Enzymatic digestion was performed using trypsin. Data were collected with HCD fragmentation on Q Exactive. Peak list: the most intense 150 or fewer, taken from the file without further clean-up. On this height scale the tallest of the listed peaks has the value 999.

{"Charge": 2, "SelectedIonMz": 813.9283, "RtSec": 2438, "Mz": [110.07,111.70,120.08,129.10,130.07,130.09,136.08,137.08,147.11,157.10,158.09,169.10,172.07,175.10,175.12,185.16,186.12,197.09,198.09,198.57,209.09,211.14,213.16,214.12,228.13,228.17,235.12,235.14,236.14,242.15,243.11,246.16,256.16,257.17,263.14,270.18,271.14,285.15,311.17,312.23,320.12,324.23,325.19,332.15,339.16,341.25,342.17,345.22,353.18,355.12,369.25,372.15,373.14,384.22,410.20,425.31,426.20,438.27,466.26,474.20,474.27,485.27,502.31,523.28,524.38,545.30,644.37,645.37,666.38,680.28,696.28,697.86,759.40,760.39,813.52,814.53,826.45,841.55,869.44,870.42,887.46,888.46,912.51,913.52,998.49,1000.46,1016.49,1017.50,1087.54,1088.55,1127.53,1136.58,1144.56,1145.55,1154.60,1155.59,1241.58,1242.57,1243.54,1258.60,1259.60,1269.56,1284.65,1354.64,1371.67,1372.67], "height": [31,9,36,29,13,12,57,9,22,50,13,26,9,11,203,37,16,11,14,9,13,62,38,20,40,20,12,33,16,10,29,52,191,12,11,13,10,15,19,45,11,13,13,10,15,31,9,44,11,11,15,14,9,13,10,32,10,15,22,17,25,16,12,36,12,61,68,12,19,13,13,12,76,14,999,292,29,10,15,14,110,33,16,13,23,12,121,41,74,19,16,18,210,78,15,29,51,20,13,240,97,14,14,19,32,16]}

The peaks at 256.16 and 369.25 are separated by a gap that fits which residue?
The distance between the peaks is 113.09, which fits the residue mass of leucine or isoleucine (L/I), 113.08.

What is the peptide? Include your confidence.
{"VGVINGAEQDVAEVAR": "99%"}

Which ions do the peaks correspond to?
129.10 a2
157.10 b2
158.09 y1-NH3
172.07 internal-NG
175.12 y1
185.16 internal-VI-CO
213.16 internal-VI
228.13 internal-IN
228.17 a3
243.11 internal-NGA
246.16 y2
256.16 b3
257.17 b3 13C
270.18 internal-GVI
285.15 internal-ING
341.25 a4
345.22 y3
369.25 b4
372.15 internal-NGAE
384.22 internal-GVIN
466.26 b5-NH3
474.27 y4
523.28 b6-NH3
545.30 y5
644.37 y6
645.37 y6 13C
759.40 y7
869.44 y8-H2O
870.42 y8-NH3
887.46 y8
888.46 y8 13C
998.49 y9-H2O
1016.49 y9
1017.50 y9 13C
1087.54 y10
1088.55 y10 13C
1127.53 y11-NH3
1144.56 y11
1145.55 y11 13C
1241.58 y12-NH3
1242.57 y12-NH3 13C
1258.60 y12
1259.60 y12 13C
1371.67 y13
1372.67 y13 13C

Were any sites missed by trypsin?
Zero.